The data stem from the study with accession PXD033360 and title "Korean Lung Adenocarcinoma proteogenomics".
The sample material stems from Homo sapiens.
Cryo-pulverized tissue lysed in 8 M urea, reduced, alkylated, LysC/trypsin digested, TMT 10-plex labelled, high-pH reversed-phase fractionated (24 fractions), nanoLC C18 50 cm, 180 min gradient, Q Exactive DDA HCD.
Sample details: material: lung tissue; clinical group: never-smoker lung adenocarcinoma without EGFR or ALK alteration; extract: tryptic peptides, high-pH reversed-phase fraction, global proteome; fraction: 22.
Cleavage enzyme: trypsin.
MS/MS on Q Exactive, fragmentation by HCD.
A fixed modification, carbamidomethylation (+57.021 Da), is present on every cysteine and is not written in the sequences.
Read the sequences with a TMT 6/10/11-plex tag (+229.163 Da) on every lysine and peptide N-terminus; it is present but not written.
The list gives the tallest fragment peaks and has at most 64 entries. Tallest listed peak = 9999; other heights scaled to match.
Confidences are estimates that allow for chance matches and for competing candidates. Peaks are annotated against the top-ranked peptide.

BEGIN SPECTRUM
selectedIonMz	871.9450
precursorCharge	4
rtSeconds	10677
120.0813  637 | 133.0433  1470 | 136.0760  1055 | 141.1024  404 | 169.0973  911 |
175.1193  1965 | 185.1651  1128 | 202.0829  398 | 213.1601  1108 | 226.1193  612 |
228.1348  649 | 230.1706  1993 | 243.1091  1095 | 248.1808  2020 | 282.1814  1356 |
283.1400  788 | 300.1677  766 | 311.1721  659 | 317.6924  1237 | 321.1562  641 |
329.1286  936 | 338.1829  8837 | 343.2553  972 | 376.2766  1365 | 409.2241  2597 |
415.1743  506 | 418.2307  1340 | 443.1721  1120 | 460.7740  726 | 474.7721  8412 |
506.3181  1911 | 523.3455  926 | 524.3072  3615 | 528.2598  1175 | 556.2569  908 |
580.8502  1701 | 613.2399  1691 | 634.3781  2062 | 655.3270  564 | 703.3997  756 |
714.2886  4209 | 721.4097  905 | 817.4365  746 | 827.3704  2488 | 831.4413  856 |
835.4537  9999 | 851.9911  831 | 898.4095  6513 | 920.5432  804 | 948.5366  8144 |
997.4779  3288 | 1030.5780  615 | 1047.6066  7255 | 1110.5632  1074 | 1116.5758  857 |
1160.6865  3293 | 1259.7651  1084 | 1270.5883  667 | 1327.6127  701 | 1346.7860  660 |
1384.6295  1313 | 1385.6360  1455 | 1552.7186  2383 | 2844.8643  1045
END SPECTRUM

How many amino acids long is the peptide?
30 residues in total.

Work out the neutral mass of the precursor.
The m/z less the proton mass (1.00728), all multiplied by 4, is 3483.751 Da.

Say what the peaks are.
y1 175.1193
y2 338.1829
y4 613.2399
y5 714.2886
y6 827.3704
y7 898.4095
y8 997.4779
y9 1110.5632
y10 1270.5883
y11 1327.6127
y12 1384.6295
y14 1552.7186
b1 343.2553
b2 506.3181
b3 634.3781
b4 721.4097
b5 835.4537
b6 948.5366
b7 1047.6066
b8 1160.6865
b9 1259.7651
b10 1346.7860
y2-NH3 321.1562
b4-H2O 703.3997
b5-H2O 817.4365
b7-NH3 1030.5780
a6 920.5432
int. PA-CO 141.1024
int. PA 169.0973
int. LV-CO 185.1651
int. SN 202.0829
int. LV 213.1601
int. PAG 226.1193
int. NL 228.1348
int. NGA 243.1091
int. PAGG 283.1400
int. ACP 329.1286
int. PAGGC 443.1721
int. PAGGCL 556.2569
imm C(cam) 133.0433
imm Y 136.0760
intact tag 230.1706
y12 isotope 1385.6360

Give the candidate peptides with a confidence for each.
LYQSNLVLVSAINGACPAGGCLVALTCDYR
ID confidence: almost certain

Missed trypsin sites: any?
Missed sites: 0.

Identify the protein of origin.
Enoyl-CoA delta isomerase 1, mitochondrial (ECI1, P42126), residues 135 to 164.